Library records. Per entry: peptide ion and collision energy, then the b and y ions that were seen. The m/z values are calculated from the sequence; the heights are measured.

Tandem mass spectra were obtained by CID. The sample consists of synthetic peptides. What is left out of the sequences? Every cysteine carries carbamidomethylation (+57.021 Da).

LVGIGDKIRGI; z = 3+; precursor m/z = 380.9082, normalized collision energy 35
- (213.160) 100 = b2
- (342.208) 10 = b7++
- (464.782) 999 = y9++
- (514.317) 200 = y10++

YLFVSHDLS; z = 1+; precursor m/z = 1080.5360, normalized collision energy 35
- (424.223) 20 = b3
- (471.220) 70 = y4
- (523.292) 10 = b4
- (558.252) 130 = y5
- (657.320) 60 = y6
- (747.382) 120 = b6
- (804.389) 110 = y7
- (862.409) 599 = b7
- (975.493) 999 = b8

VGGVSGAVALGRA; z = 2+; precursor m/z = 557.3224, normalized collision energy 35
- (214.119) 80 = b3
- (246.156) 30 = y2
- (303.178) 250 = y3
- (313.187) 110 = b4
- (357.716) 20 = y8++
- (400.219) 40 = b5
- (401.233) 20 = y9++
- (416.262) 220 = y4
- (450.767) 20 = y10++
- (457.241) 50 = b6
- (479.277) 30 = y11++
- (487.299) 370 = y5
- (507.788) 60 = y12++
- (512.799) 999 = b12++
- (528.278) 150 = b7
- (586.367) 250 = y6
- (627.346) 160 = b8
- (657.404) 100 = y7
- (698.383) 110 = b9
- (714.426) 280 = y8
- (801.458) 599 = y9
- (811.467) 200 = b10
- (868.489) 50 = b11
- (900.526) 20 = y10
- (957.548) 30 = y11
- (1014.569) 20 = y12

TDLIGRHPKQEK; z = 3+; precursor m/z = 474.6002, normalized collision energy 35
- (147.113) 29 = y1
- (217.082) 203 = b2
- (276.155) 29 = y2
- (315.184) 536 = y5++
- (330.166) 188 = b3
- (383.714) 145 = y6++
- (397.219) 376 = b7++
- (404.214) 72 = y3
- (443.250) 72 = b4
- (461.764) 29 = y7++
- (490.275) 478 = y8++
- (509.793) 43 = b9++
- (532.309) 43 = y4
- (546.817) 608 = y9++
- (573.823) 29 = b10++
- (603.359) 999 = y10++
- (629.362) 304 = y5
- (638.344) 695 = b11++
- (656.373) 58 = b6
- (660.873) 478 = y11++
- (766.421) 29 = y6
- (793.432) 290 = b7

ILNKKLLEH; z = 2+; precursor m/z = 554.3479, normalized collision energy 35
- (156.077) 74 = y1
- (227.175) 148 = b2
- (285.119) 111 = y2
- (341.218) 148 = b3
- (398.203) 222 = y3
- (441.264) 962 = y7++
- (469.313) 111 = b4
- (476.813) 74 = b8++
- (497.806) 703 = y8++
- (511.287) 333 = y4
- (597.408) 148 = b5
- (639.382) 592 = y5
- (710.492) 185 = b6
- (767.477) 222 = y6
- (823.576) 296 = b7
- (881.520) 629 = y7
- (952.619) 999 = b8

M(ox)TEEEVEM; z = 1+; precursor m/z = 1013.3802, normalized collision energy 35
- (378.133) 40 = b3
- (507.176) 80 = b4
- (636.255) 370 = y5
- (735.287) 839 = b6
- (765.297) 50 = y6
- (864.329) 999 = b7
- (866.345) 20 = y7

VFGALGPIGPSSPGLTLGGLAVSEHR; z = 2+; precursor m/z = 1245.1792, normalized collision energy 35
- (441.220) 20 = y3
- (488.287) 30 = b5
- (528.253) 210 = y4
- (545.308) 40 = b6
- (627.321) 120 = y5
- (642.361) 40 = b7
- (698.358) 190 = y6
- (703.891) 30 = y14++
- (747.407) 30 = y15++
- (755.445) 120 = b8
- (790.923) 10 = y16++
- (811.442) 60 = y7
- (812.466) 110 = b9
- (868.464) 400 = y8
- (909.519) 20 = b10
- (924.502) 30 = y19++
- (925.485) 410 = y9
- (973.029) 599 = y20++
- (996.551) 30 = b11
- (1001.539) 809 = y21++
- (1038.569) 190 = y10
- (1058.081) 340 = y22++
- (1083.583) 130 = b12
- (1093.600) 110 = y23++
- (1122.111) 360 = y24++
- (1139.617) 340 = y11
- (1180.636) 20 = b13
- (1195.645) 70 = y25++
- (1252.701) 40 = y12
- (1309.722) 90 = y13
- (1350.742) 60 = b15
- (1406.775) 999 = y14
- (1451.789) 30 = b16
- (1493.807) 260 = y15
- (1564.873) 50 = b17
- (1580.839) 60 = y16
- (1621.895) 20 = b18
- (1677.892) 599 = y17
- (1678.916) 579 = b19
- (1734.913) 869 = y18
- (1792.000) 50 = b20
- (1847.997) 40 = y19
- (1863.037) 30 = b21
- (1945.050) 150 = y20
- (1962.106) 50 = b22

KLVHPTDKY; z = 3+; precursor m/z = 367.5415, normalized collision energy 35
- (182.081) 60 = y1
- (239.660) 50 = b4++
- (288.187) 20 = b5++
- (310.176) 30 = y2
- (312.155) 999 = y5++
- (341.255) 10 = b3
- (380.685) 60 = y6++
- (396.224) 40 = b7++
- (425.203) 20 = y3
- (430.219) 80 = y7++
- (460.272) 240 = b8++
- (478.314) 360 = b4
- (486.761) 490 = y8++
- (526.251) 30 = y4
- (575.366) 40 = b5
- (623.304) 90 = y5
- (791.441) 10 = b7

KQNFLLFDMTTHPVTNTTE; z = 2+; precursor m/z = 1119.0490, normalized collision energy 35
- (500.241) 10 = y9++
- (518.272) 30 = b4
- (565.246) 60 = y5
- (569.292) 10 = b9++
- (616.285) 20 = y11++
- (619.816) 10 = b10++
- (631.356) 80 = b5
- (664.315) 10 = y6
- (738.869) 50 = b12++
- (744.440) 260 = b6
- (761.368) 519 = y7
- (787.395) 20 = b13++
- (836.929) 110 = b14++
- (860.417) 20 = y15++
- (887.453) 80 = b15++
- (891.509) 220 = b7
- (898.427) 170 = y8
- (944.475) 210 = b16++
- (990.972) 20 = y17++
- (994.999) 170 = b17++
- (999.474) 120 = y9
- (1006.536) 360 = b8
- (1045.522) 320 = b18++
- (1055.001) 80 = y18++
- (1100.522) 310 = y10
- (1137.576) 80 = b9
- (1231.562) 410 = y11
- (1238.624) 100 = b10
- (1339.672) 180 = b11
- (1346.589) 360 = y12
- (1476.730) 999 = b12
- (1493.658) 420 = y13
- (1573.783) 20 = b13
- (1606.742) 300 = y14
- (1672.852) 180 = b14
- (1719.826) 100 = y15
- (1773.899) 20 = b15
- (1866.894) 40 = y16
- (1980.937) 70 = y17

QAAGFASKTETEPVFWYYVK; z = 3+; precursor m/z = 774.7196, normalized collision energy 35
- (246.181) 20 = y2
- (271.140) 20 = b3
- (409.245) 50 = y3
- (431.725) 20 = b9++
- (453.231) 20 = y6++
- (475.230) 20 = b5
- (496.246) 30 = b10++
- (502.766) 20 = y7++
- (546.267) 40 = b6
- (551.292) 949 = y8++
- (572.308) 140 = y4
- (611.291) 180 = b12++
- (615.813) 100 = y9++
- (633.299) 40 = b7
- (659.817) 60 = b13++
- (666.337) 30 = y10++
- (709.352) 50 = b14++
- (730.858) 30 = y11++
- (758.387) 180 = y5
- (761.394) 20 = b8
- (782.886) 10 = b15++
- (845.430) 70 = y13++
- (875.925) 30 = b16++
- (888.946) 160 = y14++
- (905.456) 350 = y6
- (924.464) 310 = y15++
- (957.457) 20 = b17++
- (991.484) 40 = b10
- (997.999) 90 = y16++
- (1004.524) 180 = y7
- (1026.509) 290 = y17++
- (1038.989) 30 = b18++
- (1062.028) 579 = y18++
- (1088.523) 50 = b19++
- (1092.532) 20 = b11
- (1097.546) 50 = y19++
- (1101.577) 999 = y8
- (1221.575) 100 = b12
- (1230.619) 90 = y9
- (1331.667) 80 = y10
- (1460.710) 10 = y11
- (1561.757) 10 = y12

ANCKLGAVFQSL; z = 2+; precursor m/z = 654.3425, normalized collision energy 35
- (219.134) 90 = y2
- (322.663) 20 = b6++
- (346.118) 60 = b3
- (347.193) 110 = y3
- (358.181) 370 = b7++
- (407.716) 30 = b8++
- (474.213) 80 = b4
- (481.787) 60 = y9++
- (494.261) 490 = y4
- (545.279) 240 = b10++
- (561.802) 500 = y10++
- (587.297) 220 = b5
- (588.795) 999 = b11++
- (593.329) 220 = y5
- (618.824) 90 = y11++
- (644.318) 569 = b6
- (664.366) 20 = y6
- (715.356) 260 = b7
- (721.388) 180 = y7
- (814.424) 859 = b8
- (834.472) 140 = y8
- (961.492) 210 = b9
- (962.567) 170 = y9
- (1089.551) 60 = b10
- (1122.598) 140 = y10

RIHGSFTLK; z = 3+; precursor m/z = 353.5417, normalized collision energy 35
- (147.113) 409 = y1
- (204.129) 999 = b3++
- (232.640) 272 = b4++
- (254.660) 45 = y4++
- (260.197) 91 = y2
- (270.192) 363 = b2
- (276.156) 272 = b5++
- (298.176) 45 = y5++
- (326.687) 227 = y6++
- (361.245) 91 = y3
- (395.216) 182 = y7++
- (400.214) 681 = b7++
- (407.251) 363 = b3
- (456.756) 227 = b8++
- (464.273) 45 = b4
- (508.313) 318 = y4
- (551.305) 91 = b5
- (595.345) 182 = y5
- (652.366) 545 = y6
- (698.373) 45 = b6
- (799.421) 91 = b7

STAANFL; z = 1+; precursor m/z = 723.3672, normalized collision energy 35
- (279.170) 32 = y2
- (331.161) 64 = b4
- (393.213) 117 = y3
- (445.204) 255 = b5
- (464.250) 96 = y4
- (535.287) 159 = y5
- (592.273) 999 = b6